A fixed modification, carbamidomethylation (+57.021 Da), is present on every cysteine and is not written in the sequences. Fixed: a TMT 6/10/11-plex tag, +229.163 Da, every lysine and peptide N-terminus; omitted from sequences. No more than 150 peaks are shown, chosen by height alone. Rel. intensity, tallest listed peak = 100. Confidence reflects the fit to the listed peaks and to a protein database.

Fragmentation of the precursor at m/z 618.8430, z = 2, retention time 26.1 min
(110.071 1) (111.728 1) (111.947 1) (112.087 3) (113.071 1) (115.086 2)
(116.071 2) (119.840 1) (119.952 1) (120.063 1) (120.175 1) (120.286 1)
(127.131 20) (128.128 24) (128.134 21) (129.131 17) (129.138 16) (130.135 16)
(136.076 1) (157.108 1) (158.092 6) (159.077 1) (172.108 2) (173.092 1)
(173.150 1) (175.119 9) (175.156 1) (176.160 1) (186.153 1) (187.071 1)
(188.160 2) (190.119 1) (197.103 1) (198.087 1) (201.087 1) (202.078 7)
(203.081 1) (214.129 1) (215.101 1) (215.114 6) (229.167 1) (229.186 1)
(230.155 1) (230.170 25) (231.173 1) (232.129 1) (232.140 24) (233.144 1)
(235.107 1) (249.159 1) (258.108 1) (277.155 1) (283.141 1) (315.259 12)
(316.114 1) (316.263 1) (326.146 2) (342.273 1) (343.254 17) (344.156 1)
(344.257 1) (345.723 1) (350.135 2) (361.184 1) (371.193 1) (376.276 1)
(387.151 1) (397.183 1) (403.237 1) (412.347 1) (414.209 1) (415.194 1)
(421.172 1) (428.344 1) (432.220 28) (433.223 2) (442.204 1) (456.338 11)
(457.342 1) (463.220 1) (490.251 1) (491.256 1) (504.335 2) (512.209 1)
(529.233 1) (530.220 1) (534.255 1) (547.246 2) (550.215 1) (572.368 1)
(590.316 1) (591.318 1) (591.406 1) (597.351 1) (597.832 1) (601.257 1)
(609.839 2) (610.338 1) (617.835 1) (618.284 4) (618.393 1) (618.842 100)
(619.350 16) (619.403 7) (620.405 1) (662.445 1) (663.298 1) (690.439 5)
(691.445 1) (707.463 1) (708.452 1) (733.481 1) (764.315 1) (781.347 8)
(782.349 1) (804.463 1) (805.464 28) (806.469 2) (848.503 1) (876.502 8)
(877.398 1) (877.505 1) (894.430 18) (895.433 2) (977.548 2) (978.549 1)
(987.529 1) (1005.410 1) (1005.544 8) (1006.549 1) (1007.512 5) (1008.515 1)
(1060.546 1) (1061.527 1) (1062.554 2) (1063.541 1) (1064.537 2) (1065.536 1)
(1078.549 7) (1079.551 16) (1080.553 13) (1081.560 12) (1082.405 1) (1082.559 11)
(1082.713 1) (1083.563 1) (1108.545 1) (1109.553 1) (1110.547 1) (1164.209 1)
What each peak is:
175.119: y1
232.140: y2
361.184: y3
432.220: y4
547.246: y5
781.347: y7
894.430: y8
343.254: b1
456.338: b2
690.439: b4
805.464: b5
876.502: b6
1005.544: b7
157.108: y1-H2O
158.092: y1-NH3
214.129: y2-H2O
215.114: y2-NH3
344.156: y3-NH3
414.209: y4-H2O
415.194: y4-NH3
529.233: y5-H2O
530.220: y5-NH3
601.257: y6-NH3
764.315: y7-NH3
877.398: y8-NH3
987.529: b7-H2O
315.259: a1
428.344: a2
591.406: a3
662.445: a4
848.503: a6
977.548: a7
609.839: prec-H2O++
618.842: prec++
159.077: internal AD-CO
173.092: internal AE-CO
187.071: internal AD
201.087: internal AE
235.107: internal YA
249.159: internal LY-CO
258.108: internal ADA
277.155: internal LY
316.114: internal DAE
350.135: internal YAD
387.151: internal ADAE
421.172: internal YADA
463.220: internal LYAD
112.087: imm. R-NH3
136.076: imm. Y
230.170: whole tag
127.131: reporter
128.128: reporter
128.134: reporter
129.131: reporter
129.138: reporter
130.135: reporter
231.173: whole tag isotope
233.144: y2 isotope
316.263: a1 isotope
344.257: b1 isotope
433.223: y4 isotope
457.342: b2 isotope
610.338: prec-H2O++ isotope
619.350: prec++ isotope
691.445: b4 isotope
782.349: y7 isotope
806.469: b5 isotope
877.505: b6 isotope
895.433: y8 isotope
978.549: a7 isotope
1006.549: b7 isotope
Best candidate: ILYADAEGR, almost certain, 99%
Modified residues: only the fixed ones
Calculated monoisotopic mass: 1235.6713 Da
Precursor mass error: +0.1 ppm
Explained intensity: 79%
Neutral mass: 1235.671 Da
Order taken from the database: Y3-A4

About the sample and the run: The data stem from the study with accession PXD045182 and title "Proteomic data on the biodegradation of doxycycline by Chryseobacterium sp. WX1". The sample derives from Chryseobacterium sp. P567. Conditions of this sample: strain: WX1; material: cells; time: 24 h; medium: doxycycline degradation medium. Digestion: trypsin. Instrument: Orbitrap Exploris 480 (fragmentation by HCD).